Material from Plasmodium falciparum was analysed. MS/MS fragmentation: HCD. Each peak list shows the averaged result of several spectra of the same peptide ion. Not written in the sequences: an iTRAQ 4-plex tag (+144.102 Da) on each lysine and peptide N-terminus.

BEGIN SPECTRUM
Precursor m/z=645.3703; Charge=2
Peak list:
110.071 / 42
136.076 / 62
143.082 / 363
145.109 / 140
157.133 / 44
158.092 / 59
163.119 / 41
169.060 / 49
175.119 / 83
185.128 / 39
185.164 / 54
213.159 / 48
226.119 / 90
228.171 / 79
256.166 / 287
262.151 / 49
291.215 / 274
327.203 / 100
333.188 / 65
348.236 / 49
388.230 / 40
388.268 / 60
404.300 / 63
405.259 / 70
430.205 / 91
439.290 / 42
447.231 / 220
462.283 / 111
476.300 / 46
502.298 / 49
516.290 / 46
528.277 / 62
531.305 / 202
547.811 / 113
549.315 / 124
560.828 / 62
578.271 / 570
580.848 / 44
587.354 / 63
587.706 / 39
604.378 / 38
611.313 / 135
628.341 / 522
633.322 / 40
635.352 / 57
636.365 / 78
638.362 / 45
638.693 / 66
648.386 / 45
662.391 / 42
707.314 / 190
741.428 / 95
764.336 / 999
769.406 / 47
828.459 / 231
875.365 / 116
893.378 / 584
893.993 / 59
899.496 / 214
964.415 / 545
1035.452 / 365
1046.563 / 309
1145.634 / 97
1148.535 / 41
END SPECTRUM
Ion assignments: y1 +R (175.119), y5 (628.341), y6 +L (741.428), y7 +S (828.459), y8 +A (899.496), y9 +F (1046.563), b3 +VFA (462.283), b4 +S (549.315), y1-NH3 (158.092), y5-NH3 (611.313), p-H2O^2 (636.365), intact tag (145.109)
Rank 1: VFASLPQVER
Match confidence: very high
Modifications: only the fixed ones
Molecular formula: C56[13C]3H96N15[15N]O16
Matched intensity: 23%
Backbone bonds with an ion: 6 of 9